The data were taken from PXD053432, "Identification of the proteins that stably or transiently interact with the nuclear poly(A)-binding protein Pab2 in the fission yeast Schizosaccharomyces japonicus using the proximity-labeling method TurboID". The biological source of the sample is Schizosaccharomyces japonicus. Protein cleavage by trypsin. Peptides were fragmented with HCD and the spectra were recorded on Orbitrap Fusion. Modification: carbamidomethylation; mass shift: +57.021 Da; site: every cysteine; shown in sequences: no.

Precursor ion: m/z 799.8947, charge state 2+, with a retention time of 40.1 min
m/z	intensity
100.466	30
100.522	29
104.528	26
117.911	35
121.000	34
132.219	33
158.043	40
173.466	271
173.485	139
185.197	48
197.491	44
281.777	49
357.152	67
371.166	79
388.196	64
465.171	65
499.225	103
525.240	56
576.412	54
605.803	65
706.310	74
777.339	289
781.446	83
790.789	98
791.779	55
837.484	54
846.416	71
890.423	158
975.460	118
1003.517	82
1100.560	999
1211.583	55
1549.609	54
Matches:
1) AANNQPLLAEDEWK - 90%
Modifications: none | Intensity explained: 52% | Bond coverage: 4 of 13 | Protein match: Eukaryotic translation initiation factor 3 subunit H (tif308, B6JW90) | Residues: 294-307
Identified fragments: 777.34 -> y6 | 890.42 -> y7 | 1100.56 -> y9 | 371.17 -> b4 | 499.23 -> b5 | 1211.58 -> y10-NH3 | 605.80 -> y10-H2O^2+ | 357.15 -> internal-NNQ